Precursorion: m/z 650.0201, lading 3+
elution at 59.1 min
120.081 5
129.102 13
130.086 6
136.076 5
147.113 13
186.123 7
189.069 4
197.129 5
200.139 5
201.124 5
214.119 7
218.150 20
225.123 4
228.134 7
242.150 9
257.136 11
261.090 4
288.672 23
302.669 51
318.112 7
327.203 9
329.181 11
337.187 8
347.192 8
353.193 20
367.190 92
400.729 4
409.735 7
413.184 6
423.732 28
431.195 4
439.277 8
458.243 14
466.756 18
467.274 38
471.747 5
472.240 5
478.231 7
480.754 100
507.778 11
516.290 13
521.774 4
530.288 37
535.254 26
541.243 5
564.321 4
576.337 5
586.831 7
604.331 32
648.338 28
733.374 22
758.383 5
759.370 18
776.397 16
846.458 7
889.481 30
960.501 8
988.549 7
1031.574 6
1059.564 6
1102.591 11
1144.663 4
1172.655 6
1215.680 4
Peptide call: [+43.0058]-GRPLHELNVLQLGMEAK - secure
PTMs: carbamylation on the N-terminus
Monoisotopic mass: 1947.0360 Da
Mass error: +1.3 ppm
Share of listed intensity explained: 84%
Bond coverage: 14 of 16
Protein: Intermembrane lipid transfer protein VPS13C (VPS13C, Q709C8)
Species: Homo sapiens
Identified fragments:
y1 +K 147.113
y2 +A 218.150
y3 +E 347.192
y4 +M 478.231
y5 +G 535.254
y6 +L 648.338
y7 +Q 776.397
y8 +L 889.481
y9 +V 988.549
y10 +N 1102.591
y11 +L 1215.680
b2 +[+43.0058]-GR 257.136
b4 +PL 467.274
b5 +H 604.331
b5++ 302.669
b6 +E 733.374
b6++ 367.190
b7 +L 846.458
b7++ 423.732
b8 +N 960.501
b8++ 480.754
b9 +V 1059.564
b9++ 530.288
b10 +L 1172.655
b10++ 586.831
y1-H2O 129.102
y1-NH3 130.086
y2-H2O 200.139
y2-NH3 201.124
y3-H2O 329.181
y7-H2O 758.383
y7-NH3 759.370
b8-H2O++ 471.747
b8-NH3++ 472.240
b9-NH3++ 521.774
a4 439.277
a5 576.337
a9 1031.574
a10 1144.663
int NV-CO 186.123
int GM 189.069
int NV 214.119
int LN 228.134
int LQ 242.150
int ME 261.090
int GME 318.112
int LNV 327.203
int LGME 431.195

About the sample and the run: The analysed material came from Homo sapiens. Sample details: clinical group: histologically normal; time: adult; material: CD4+ T cells; extract: basic reversed-phase peptide fractionation; method: basic reversed-phase fractionation, LTQ Orbitrap Elite; fraction: 13. Enzyme: trypsin. The data were collected using HCD fragmentation.